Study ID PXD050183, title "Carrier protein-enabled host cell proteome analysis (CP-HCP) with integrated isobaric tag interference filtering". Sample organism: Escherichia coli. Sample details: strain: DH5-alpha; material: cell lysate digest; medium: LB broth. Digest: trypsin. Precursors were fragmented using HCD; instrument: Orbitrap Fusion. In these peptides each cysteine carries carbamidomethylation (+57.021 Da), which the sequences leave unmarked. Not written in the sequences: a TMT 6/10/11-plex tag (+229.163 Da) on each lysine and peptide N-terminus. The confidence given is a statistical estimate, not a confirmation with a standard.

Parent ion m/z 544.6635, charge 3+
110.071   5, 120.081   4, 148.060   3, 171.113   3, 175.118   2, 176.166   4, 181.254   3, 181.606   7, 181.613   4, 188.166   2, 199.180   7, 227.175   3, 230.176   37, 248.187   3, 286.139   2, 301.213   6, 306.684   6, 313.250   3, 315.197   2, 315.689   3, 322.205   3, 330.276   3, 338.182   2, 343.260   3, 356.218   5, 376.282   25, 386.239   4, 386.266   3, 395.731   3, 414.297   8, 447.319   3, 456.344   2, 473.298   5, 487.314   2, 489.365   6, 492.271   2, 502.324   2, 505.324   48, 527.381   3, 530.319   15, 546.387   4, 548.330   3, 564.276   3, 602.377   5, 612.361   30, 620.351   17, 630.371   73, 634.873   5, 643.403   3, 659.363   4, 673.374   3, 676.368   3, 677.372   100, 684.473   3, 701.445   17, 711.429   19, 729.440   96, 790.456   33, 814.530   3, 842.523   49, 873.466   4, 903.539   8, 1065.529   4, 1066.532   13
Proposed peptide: ALESVLLGDKE - 99%
PTMs: only the fixed ones
Explained intensity: 74%
Bond coverage: 9 of 10
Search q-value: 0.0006
Neutral mass: 1630.969 Da
Peptide ends: one end was not made by the enzyme
Residues the ladder does not order: E3-S4
Fragment annotation:
110.071   5 "n/a", 120.081   4 "n/a", 148.060   3 "y1", 171.113   3 "int LG", 175.118   2 "n/a", 176.166   4 "n/a", 181.254   3 "n/a", 181.606   7 "n/a", 181.613   4 "n/a", 188.166   2 "n/a", 199.180   7 "int LL-CO", 227.175   3 "int LL", 230.176   37 "n/a", 248.187   3 "n/a", 286.139   2 "int LGD", 301.213   6 "b1", 306.684   6 "n/a", 313.250   3 "n/a", 315.197   2 "n/a", 315.689   3 "n/a", 322.205   3 "n/a", 330.276   3 "n/a", 338.182   2 "n/a", 343.260   3 "n/a", 356.218   5 "n/a", 376.282   25 "n/a", 386.239   4 "n/a", 386.266   3 "n/a", 395.731   3 "y5++", 414.297   8 "b2", 447.319   3 "n/a", 456.344   2 "n/a", 473.298   5 "int DK", 487.314   2 "y2-H2O", 489.365   6 "n/a", 492.271   2 "n/a", 502.324   2 "n/a", 505.324   48 "y2", 527.381   3 "n/a", 530.319   15 "int GDK", 546.387   4 "n/a", 548.330   3 "n/a", 564.276   3 "n/a", 602.377   5 "a4", 612.361   30 "b4-H2O", 620.351   17 "y3", 630.371   73 "b4", 634.873   5 "n/a", 643.403   3 "int LGDK", 659.363   4 "y4-H2O", 673.374   3 "n/a", 676.368   3 "n/a", 677.372   100 "y4", 684.473   3 "n/a", 701.445   17 "a5", 711.429   19 "b5-H2O", 729.440   96 "b5", 790.456   33 "y5", 814.530   3 "a6", 842.523   49 "b6", 873.466   4 "n/a", 903.539   8 "y6", 1065.529   4 "n/a", 1066.532   13 "n/a"